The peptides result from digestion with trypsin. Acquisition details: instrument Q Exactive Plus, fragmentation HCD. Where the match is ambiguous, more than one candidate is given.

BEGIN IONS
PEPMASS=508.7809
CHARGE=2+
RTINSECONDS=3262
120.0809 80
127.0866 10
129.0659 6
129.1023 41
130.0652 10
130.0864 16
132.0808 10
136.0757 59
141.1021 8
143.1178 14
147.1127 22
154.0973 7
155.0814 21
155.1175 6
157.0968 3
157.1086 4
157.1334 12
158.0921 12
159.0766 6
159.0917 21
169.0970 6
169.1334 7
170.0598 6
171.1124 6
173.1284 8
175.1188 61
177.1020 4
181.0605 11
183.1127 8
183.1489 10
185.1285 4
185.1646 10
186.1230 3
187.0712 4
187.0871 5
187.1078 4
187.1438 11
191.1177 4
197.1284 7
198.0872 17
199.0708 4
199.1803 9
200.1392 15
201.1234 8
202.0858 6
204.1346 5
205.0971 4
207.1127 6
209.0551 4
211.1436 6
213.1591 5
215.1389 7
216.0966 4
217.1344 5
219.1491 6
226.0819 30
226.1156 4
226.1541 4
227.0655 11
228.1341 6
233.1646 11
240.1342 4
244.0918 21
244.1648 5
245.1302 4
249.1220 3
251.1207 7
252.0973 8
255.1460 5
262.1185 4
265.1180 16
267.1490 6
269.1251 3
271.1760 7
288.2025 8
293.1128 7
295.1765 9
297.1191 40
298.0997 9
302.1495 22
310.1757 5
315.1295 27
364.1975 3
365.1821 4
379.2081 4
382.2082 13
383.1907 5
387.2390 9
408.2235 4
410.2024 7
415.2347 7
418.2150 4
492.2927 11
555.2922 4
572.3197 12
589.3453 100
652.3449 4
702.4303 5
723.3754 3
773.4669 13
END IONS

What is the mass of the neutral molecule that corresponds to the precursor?
Subtract 1.00728 from the m/z and multiply the result by 2: 1015.547 Da.

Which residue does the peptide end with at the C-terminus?
Arginine, i.e. R.

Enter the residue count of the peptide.
9 residues.

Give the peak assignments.
175.1188 is y1, 288.2025 is y2, 492.2927 is y4, 589.3453 is y5, 295.1765 is y5^2+, 702.4303 is y6, 773.4669 is y7, 387.2390 is y7^2+, 244.0918 is b2, 315.1295 is b3, 157.1086 is y1-H2O, 158.0921 is y1-NH3, 271.1760 is y2-NH3, 572.3197 is y5-NH3, 226.0819 is b2-H2O, 227.0655 is b2-NH3, 297.1191 is b3-H2O, 298.0997 is b3-NH3, 410.2024 is b4-H2O, 216.0966 is a2, 127.0866 is PG-CO internal, 155.0814 is PG internal, 157.1334 is AI-CO internal, 159.0766 is DA-CO internal, 177.1020 is GF-CO internal, 183.1489 is IP-CO internal, 185.1285 is AI internal, 187.0712 is DA internal, 205.0971 is GF internal, 211.1436 is IP internal, 302.1495 is PGF internal, 415.2347 is IPGF internal, 120.0809 is immonium F

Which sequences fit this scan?
QDAIPGFIR
Confidence: 99%
Next best: none close

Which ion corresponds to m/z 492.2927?
That peak, m/z 492.2927, is y4: the last 4 residues (GFIR), charge 1+.

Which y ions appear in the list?
y1, y2, y4, y5, y6 and y7.

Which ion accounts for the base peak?
Assignment for m/z 589.3453: y5, i.e. the last 5 residues (PGFIR), charge 1+.

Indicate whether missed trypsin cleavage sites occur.
Missed sites: 0.